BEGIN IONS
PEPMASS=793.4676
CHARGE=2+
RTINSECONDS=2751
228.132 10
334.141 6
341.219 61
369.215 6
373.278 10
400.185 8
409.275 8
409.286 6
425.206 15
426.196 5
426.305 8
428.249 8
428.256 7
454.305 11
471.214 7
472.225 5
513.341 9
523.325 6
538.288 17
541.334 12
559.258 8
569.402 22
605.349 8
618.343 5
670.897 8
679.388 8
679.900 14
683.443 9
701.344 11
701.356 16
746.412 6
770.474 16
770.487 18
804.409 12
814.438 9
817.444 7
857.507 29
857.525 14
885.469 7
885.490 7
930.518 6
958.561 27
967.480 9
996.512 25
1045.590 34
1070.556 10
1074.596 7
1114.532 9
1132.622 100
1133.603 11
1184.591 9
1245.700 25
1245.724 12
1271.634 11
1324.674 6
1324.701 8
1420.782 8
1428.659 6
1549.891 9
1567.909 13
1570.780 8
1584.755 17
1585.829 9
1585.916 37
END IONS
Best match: INLLSSTSSNPVLIK
Posterior probability: 99%
Runners-up: none
Modifications: none | Formula: C70H124N18O23 | Monoisotopic mass: 1584.9087 Da | Mass error: +7.5 ppm | Backbone bonds with an ion: 10 of 14 | Precursor neutral mass: 1584.921 Da | Residues the ladder does not order: I1-N2, P11-V12, L13-K15
Explained peaks: y(3) (373.278), y(5) (569.402), y(6) (683.443), y(7) (770.474), y(8) (857.507), y(9) (958.561), y(10) (1045.590), y(11) (1132.622), y(12) (1245.700), y(13)^2 (679.900), b(2) (228.132), b(3) (341.219), b(4) (454.305), b(5) (541.334), y(13)-H2O^2 (670.897), b(5)-H2O (523.325), b(9)-H2O (885.469), a(4) (426.305), a(5) (513.341), p (1585.916), internal NLLS (428.249)

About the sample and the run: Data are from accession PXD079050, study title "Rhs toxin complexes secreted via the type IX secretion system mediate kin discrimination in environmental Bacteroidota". Source organism: Chryseobacterium nematophagum. Conditions of this sample: material: culture supernatant (secreted proteins); genotype: wild type; time: overnight culture; extract: TCA precipitation. Digestion was done with trypsin. The spectra were recorded on timsTOF HT.